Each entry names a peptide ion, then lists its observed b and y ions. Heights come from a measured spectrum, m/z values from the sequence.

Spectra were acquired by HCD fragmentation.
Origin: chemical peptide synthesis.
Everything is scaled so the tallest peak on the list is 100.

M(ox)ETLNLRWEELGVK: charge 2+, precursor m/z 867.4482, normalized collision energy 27
147.11(100) "y(1)"
246.18(17) "y(2)"
277.09(17) "b(2)"
303.20(50) "y(3)"
416.29(67) "y(4)"
545.33(50) "y(5)"
659.81(50) "b(10) 2+"
729.41(50) "y(12) 2+"
744.86(67) "b(12) 2+"
794.40(33) "b(13) 2+"
860.45(33) "y(7)"
874.45(17) "b(7)"
1189.57(33) "b(9)"
1318.61(50) "b(10)"
1431.69(33) "b(11)"
1488.72(33) "b(12)"
1587.78(33) "b(13)"

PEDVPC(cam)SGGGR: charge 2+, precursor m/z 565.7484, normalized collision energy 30
227.10(13) "b(2)"
342.13(44) "b(3)"
345.65(5) "y(7) 2+"
395.19(1) "y(8) 2+"
433.22(2) "y(5)"
441.20(19) "b(4)"
593.25(4) "y(6)"
690.30(100) "y(7)"
789.37(9) "y(8)"
904.39(22) "y(9)"
1033.44(10) "y(10)"

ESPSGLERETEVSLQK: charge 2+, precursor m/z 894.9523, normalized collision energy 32
147.11(54) "y(1)"
217.08(10) "b(2)"
275.17(56) "y(2)"
388.26(28) "y(3)"
475.29(69) "y(4)"
543.76(7) "b(10) 2+"
571.27(6) "b(6)"
574.36(31) "y(5)"
608.28(21) "b(11) 2+"
657.81(16) "b(12) 2+"
694.87(6) "y(12) 2+"
701.33(20) "b(13) 2+"
703.40(7) "y(6)"
786.92(100) "y(14) 2+"
804.45(6) "y(7)"
821.90(11) "b(15) 2+"
830.43(58) "y(15) 2+"
856.42(9) "b(8)"
985.46(13) "b(9)"
1086.51(17) "b(10)"
1089.59(9) "y(9)"
1215.55(77) "b(11)"
1218.63(11) "y(10)"
1314.62(67) "b(12)"
1388.74(7) "y(12)"
1401.65(62) "b(13)"
1475.77(12) "y(13)"
1514.73(90) "b(14)"
1572.82(18) "y(14)"
1642.79(44) "b(15)"

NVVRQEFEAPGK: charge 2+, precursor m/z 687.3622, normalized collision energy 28
147.11(8) "y(1)"
204.13(6) "y(2)"
214.12(4) "b(2)"
301.19(100) "y(3)"
313.19(1) "b(3)"
372.22(25) "y(4)"
469.29(2) "b(4)"
501.27(3) "y(5)"
501.75(5) "b(8) 2+"
537.27(2) "b(9) 2+"
580.81(2) "y(10) 2+"
648.34(4) "y(6)"
726.39(7) "b(6)"
873.46(5) "b(7)"
905.44(1) "y(8)"
1002.50(33) "b(8)"
1061.54(1) "y(9)"
1073.54(80) "b(9)"
1160.61(2) "y(10)"
1227.61(5) "b(11)"

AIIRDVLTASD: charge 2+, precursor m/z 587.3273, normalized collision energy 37
134.04(35) "y(1)"
185.13(13) "b(2)"
221.08(100) "y(2)"
285.17(1) "b(5) 2+"
292.11(7) "y(3)"
298.21(2) "b(3)"
334.71(2) "b(6) 2+"
393.16(2) "y(4)"
441.77(5) "b(8) 2+"
569.34(25) "b(5)"
668.41(43) "b(6)"
781.49(54) "b(7)"
876.44(2) "y(8)"
882.54(39) "b(8)"
953.58(29) "b(9)"
989.53(8) "y(9)"

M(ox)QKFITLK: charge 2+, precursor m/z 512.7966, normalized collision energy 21
147.11(96) "y(1)"
260.20(43) "y(2)"
276.10(54) "b(2)"
361.24(47) "y(3)"
383.20(10) "b(6) 2+"
404.20(19) "b(3)"
439.28(7) "y(7) 2+"
439.74(11) "b(7) 2+"
474.33(16) "y(4)"
551.26(14) "b(4)"
621.40(100) "y(5)"
664.35(35) "b(5)"
749.49(84) "y(6)"
765.40(47) "b(6)"
877.55(10) "y(7)"
878.48(82) "b(7)"

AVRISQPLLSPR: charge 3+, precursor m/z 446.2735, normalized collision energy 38
171.11(6) "b(2)"
175.12(18) "y(1)"
264.17(2) "b(5) 2+"
272.17(16) "y(2)"
327.21(17) "b(3)"
328.20(2) "b(6) 2+"
341.72(4) "y(6) 2+"
359.20(31) "y(3)"
376.72(2) "b(7) 2+"
440.30(7) "b(4)"
472.29(100) "y(4)"
527.33(16) "b(5)"
583.85(1) "y(10) 2+"
585.37(27) "y(5)"
655.39(63) "b(6)"
682.42(29) "y(6)"
865.53(2) "b(8)"

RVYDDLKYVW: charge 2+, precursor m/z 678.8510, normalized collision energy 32
205.10(70) "y(1)"
304.17(27) "y(2)"
325.15(4) "b(5) 2+"
419.24(5) "b(3)"
527.27(93) "b(8) 2+"
534.27(21) "b(4)"
576.81(53) "b(9) 2+"
649.29(81) "b(5)"
762.38(87) "b(6)"
890.47(100) "b(7)"
1053.54(21) "b(8)"
1152.60(6) "b(9)"

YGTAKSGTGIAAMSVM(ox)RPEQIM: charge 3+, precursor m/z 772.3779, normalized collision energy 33
150.06(78) "y(1)"
221.09(21) "b(2)"
263.14(53) "y(2)"
322.14(24) "b(3)"
393.18(22) "b(4)"
412.20(12) "b(9) 2+"
468.74(37) "b(10) 2+"
504.26(74) "b(11) 2+"
521.27(20) "b(5)"
539.78(33) "b(12) 2+"
608.30(22) "b(6)"
617.30(24) "y(5)"
665.33(21) "b(7)"
766.37(16) "b(8)"
773.40(66) "y(6)"
823.39(89) "b(9)"
849.92(42) "b(17) 2+"
920.43(46) "y(7)"
936.48(64) "b(10)"
962.97(38) "b(19) 2+"
1007.52(54) "b(11)"
1019.50(30) "y(8)"
1027.00(100) "b(20) 2+"
1078.55(53) "b(12)"
1106.53(51) "y(9)"
1237.57(27) "y(10)"
1308.61(11) "y(11)"

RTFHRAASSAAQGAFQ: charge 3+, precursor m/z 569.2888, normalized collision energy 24
147.08(39) "y(1)"
294.14(33) "y(2)"
422.20(2) "y(4)"
543.28(2) "b(10) 2+"
578.80(7) "b(11) 2+"
642.83(13) "b(12) 2+"
671.34(21) "b(13) 2+"
706.86(100) "b(14) 2+"
780.39(78) "b(15) 2+"

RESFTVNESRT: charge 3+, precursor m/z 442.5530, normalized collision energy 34
120.07(2) "y(1)"
276.17(6) "y(2)"
286.15(7) "b(2)"
311.15(5) "b(5) 2+"
363.20(51) "y(3)"
373.18(38) "b(3)"
492.24(52) "y(4)"
520.25(47) "b(4)"
606.28(100) "y(5)"
621.30(65) "b(5)"
705.35(12) "y(6)"
720.37(7) "b(6)"
806.40(2) "y(7)"
834.41(2) "b(7)"

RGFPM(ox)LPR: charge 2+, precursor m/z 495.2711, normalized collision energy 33
175.12(100) "y(1)"
272.17(25) "y(2)"
303.15(25) "b(5) 2+"
361.20(38) "b(3)"
605.29(38) "b(5)"
629.34(25) "y(5)"
718.37(38) "b(6)"
833.43(38) "y(7)"